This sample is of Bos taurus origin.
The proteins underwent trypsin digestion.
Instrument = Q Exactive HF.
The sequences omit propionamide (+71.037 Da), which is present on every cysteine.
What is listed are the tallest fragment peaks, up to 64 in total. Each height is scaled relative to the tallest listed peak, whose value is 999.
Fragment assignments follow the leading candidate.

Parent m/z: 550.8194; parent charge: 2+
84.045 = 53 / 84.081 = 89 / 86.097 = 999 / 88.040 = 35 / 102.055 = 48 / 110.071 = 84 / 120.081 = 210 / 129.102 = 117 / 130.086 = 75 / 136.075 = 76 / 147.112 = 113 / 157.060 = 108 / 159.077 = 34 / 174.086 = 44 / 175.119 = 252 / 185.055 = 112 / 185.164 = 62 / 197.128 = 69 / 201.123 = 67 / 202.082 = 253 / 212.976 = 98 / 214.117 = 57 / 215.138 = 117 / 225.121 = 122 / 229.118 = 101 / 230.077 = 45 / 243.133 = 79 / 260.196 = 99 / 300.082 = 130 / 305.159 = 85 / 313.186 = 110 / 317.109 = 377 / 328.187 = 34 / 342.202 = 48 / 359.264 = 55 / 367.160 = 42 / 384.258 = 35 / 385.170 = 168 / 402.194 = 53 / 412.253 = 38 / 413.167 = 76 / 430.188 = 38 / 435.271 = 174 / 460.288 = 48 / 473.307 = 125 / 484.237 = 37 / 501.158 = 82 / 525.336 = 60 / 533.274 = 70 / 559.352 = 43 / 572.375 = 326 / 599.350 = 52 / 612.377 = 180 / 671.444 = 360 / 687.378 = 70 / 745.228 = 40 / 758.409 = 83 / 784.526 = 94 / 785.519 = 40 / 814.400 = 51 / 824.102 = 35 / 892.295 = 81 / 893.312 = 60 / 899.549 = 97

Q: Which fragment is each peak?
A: 147.112: y1, 260.196: y2, 359.264: y3, 473.307: y4, 572.375: y5, 671.444: y6, 784.526: y7, 899.549: y8, 202.082: b2, 317.109: b3, 430.188: b4, 129.102: y1-H2O, 130.086: y1-NH3, 384.258: y7-NH3 2+, 185.055: b2-NH3, 300.082: b3-NH3, 413.167: b4-NH3, 174.086: a2, 402.194: a4, 201.123: int DL-CO, 214.117: int VN, 229.118: int DL, 230.077: int ND, 313.186: int VVN, 328.187: int DLV, 412.253: int VVNV, 84.081: Imm-K-NH3, 86.097: Imm-L/I, 88.040: Imm-D

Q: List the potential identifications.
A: SNDLVVNVLK (secure, 99%)

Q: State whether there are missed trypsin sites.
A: No missed cleavages.

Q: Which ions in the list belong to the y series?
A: y1, y2, y3, y4, y5, y6, y7 and y8.

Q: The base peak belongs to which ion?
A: mz=86.097; ion=Imm-L/I; description=the immonium ion of leucine or isoleucine

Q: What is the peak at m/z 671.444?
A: mz=671.444; ion=y6; description=the last 6 residues (VVNVLK), charge 1+